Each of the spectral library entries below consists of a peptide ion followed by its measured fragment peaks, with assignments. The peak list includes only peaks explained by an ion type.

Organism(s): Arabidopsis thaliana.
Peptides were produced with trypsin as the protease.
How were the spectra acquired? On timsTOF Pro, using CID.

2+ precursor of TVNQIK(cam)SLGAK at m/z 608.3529
(297.157,625) "b3-H2O"
(475.289,794) "y5"
(490.785,1185) "b9-H2O^2"
(508.305,794) "y9^2"
(599.856,925) "precursor-NH3^2"
(660.410,1732) "y6"
(741.416,547) "b6"
(756.456,417) "y7-NH3"
(773.492,886) "y7"
(901.556,326) "y8"
(998.564,1159) "b9"
(1015.600,1576) "y9"
(1215.721,10000) "precursor"
Match probability: 90%

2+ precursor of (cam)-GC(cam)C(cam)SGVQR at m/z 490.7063
(275.086,292) "b2"
(286.155,194) "y2-NH3"
(303.175,238) "y2"
(353.675,155) "y6^2"
(402.252,426) "y3"
(407.123,122) "a3"
(424.690,254) "y7-H2O^2"
(459.272,1764) "y4"
(522.153,124) "b4"
(528.292,329) "y5-H2O"
(546.305,4731) "y5"
(688.324,210) "y6-H2O"
(689.319,662) "y6-NH3"
(706.339,10000) "y6"
(866.374,1749) "y7"
(980.418,728) "precursor"
Match probability: 85%

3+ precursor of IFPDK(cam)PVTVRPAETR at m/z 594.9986
(276.166,231) "y2"
(573.310,360) "y5"
(655.889,559) "y11^2"
(712.388,115) "y6-NH3"
(835.471,174) "y14^2"
(1125.656,1910) "y10"
(1310.765,1322) "y11"
(1407.817,175) "y12-H2O"
(1425.807,771) "y12"
(1504.837,426) "y13-H2O"
(1522.857,10000) "y13"
(1669.895,167) "y14"
(1783.017,519) "precursor"
Match probability: 90%